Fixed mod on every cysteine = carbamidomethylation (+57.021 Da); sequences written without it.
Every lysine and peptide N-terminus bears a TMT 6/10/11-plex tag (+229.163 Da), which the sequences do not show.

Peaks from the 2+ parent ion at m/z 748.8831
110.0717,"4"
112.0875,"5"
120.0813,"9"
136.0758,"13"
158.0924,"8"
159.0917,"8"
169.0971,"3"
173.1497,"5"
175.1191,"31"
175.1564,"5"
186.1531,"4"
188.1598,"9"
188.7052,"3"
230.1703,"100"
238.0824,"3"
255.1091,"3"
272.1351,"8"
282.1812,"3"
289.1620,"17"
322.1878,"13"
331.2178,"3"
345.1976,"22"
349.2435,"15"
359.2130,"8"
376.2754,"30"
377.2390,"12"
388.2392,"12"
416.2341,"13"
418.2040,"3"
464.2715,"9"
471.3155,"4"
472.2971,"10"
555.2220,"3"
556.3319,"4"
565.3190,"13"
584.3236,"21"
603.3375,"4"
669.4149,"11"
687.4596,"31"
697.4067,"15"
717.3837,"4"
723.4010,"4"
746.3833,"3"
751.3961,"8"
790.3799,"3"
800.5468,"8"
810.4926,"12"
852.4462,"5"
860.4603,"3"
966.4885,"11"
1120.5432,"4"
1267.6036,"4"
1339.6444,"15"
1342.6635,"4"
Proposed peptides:
- FSTWTNLENR (99%)
Mods: only the fixed ones; Chemical formula: C64[13C]4H102N17[15N]O20; Error: -7.1 ppm; Intensity explained: 47%; Cleavages seen: 9 of 9; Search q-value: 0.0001; Protein: Epoxide hydrolase (ephx5, A0A8M9QAE5); Residues: 349-358; Species: Danio rerio
Interpreted peaks:
ion	m/z
tag ion	230.1703
y1	175.1191
y2	289.1620
a1	349.2435
b3	565.3190
b1	377.2390
b6	966.4885
Imm-F	120.0813
b2	464.2715
y1-NH3	158.0924
Imm-W	159.0917
b4	751.3961
y2-NH3	272.1351
Imm-R-NH3	112.0875
b5	852.4462
a4	723.4010
y9	1120.5432
y6	746.3833
y3	418.2040
Another precursor seems to contribute: DAPAILPTIK, charge 2, m/z 748.97; its peaks: y1 376.2754, b2 416.2341, b4 584.3236, y4 687.4596, b5 697.4067, y5 800.5468, b6 810.4926

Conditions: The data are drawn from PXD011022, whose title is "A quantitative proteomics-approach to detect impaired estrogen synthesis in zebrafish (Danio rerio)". The sample under study is from Danio rerio. Experimental condition: material: testis; time: 21 days exposure. Protease: trypsin. The instrument was Q Exactive.